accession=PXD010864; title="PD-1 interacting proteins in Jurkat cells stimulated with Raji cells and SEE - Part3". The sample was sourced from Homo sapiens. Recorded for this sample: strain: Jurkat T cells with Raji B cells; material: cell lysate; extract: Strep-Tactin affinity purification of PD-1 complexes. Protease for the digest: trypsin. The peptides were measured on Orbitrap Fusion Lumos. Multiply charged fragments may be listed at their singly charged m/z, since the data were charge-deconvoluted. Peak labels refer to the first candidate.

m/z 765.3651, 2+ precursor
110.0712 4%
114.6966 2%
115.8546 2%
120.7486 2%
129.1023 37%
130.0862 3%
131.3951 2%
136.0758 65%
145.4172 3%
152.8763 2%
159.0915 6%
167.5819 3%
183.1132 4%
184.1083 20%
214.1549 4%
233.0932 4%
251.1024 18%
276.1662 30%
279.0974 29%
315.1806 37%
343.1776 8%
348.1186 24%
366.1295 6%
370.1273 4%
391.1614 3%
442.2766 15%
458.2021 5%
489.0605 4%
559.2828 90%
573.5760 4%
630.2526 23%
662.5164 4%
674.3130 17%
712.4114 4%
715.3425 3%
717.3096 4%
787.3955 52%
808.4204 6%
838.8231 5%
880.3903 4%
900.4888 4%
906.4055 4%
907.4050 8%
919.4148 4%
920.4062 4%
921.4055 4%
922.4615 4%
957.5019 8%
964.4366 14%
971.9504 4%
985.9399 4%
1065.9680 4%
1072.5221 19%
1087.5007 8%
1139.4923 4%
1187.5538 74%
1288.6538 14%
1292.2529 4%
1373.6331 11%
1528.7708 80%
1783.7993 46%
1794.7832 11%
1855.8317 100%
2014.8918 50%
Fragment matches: 129.1023 = a1 | 159.0915 = imm W | 276.1662 = y2 | 315.1806 = a2 | 343.1776 = b2 | 458.2021 = b3 | 559.2828 = y5 | 630.2526 = b5 | 674.3130 = y6 | 787.3955 = y7 | 900.4888 = y8 | 957.5019 = y9 | 1072.5221 = y10 | 1187.5538 = y11 | 1373.6331 = y12
Sequence: [Carbamidomethyl]-VWDDGIIDPADTR [90%]
Mods: carbamidomethylation on the N-terminus | Chemical formula: C66H100N18O24 | Theoretical neutral mass: 1528.7158 Da | Share of listed intensity explained: 40% | Bond coverage: 9 of 12 | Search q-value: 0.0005 | Protein: Methylcrotonoyl-CoA carboxylase beta chain, mitochondrial (MCCC2, Q9HCC0) | Organism: Homo sapiens | Order not fixed by the main ion series: P9-D11, T12-R13